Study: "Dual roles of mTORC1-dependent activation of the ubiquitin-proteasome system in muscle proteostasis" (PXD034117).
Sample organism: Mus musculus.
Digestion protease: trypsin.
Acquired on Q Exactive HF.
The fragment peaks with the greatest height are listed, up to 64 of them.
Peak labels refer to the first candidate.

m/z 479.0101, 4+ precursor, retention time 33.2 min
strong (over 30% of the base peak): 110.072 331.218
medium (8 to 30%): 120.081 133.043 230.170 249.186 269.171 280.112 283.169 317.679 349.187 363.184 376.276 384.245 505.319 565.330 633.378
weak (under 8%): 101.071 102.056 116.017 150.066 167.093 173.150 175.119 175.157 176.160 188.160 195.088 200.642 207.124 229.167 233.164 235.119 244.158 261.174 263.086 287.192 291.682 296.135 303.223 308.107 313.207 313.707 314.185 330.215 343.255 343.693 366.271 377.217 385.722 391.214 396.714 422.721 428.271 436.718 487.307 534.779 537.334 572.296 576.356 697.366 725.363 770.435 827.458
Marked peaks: y1 +K(tmt) (376.276), y2 +E (505.319), y3 +A (576.356), y4 +G (633.378), y5 +H (770.435), y5++ (385.722), y6 +G (827.458), b1 +(tmt)-T (331.218), b2 +P (428.271), b3 +H (565.330), b3++ (283.169), b4 +C(cam) (725.363), b4++ (363.184), b5++ +F (436.718), b8++ +LTG (572.296), y2-H2O (487.307), y2-H2O++ (244.158), b7-H2O++ (534.779), a1 (303.223), a3 (537.334), a4 (697.366), internal-GH-CO (167.093), internal-GH (195.088), internal-PH-CO (207.124), internal-PH (235.119), internal-C(cam)F-CO (280.112), internal-TGH (296.135), internal-C(cam)F (308.107), imm E (102.056), imm H (110.072), imm F (120.081), imm C(cam) (133.043), whole tag (230.170)
Ranked matches:
1) (tmt)-TPHC(cam)FLTGHGAEK(tmt)	99%
Mods: a TMT 6/10/11-plex tag on the N-terminus, carbamidomethylation on C4 and a TMT 6/10/11-plex tag on K13
Elemental formula: C79[13C]8H135N21[15N]2O23S
Backbone bonds with an ion: 11 of 12
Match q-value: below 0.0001
Organism: Mus musculus
Residues the ladder does not order: L6-T7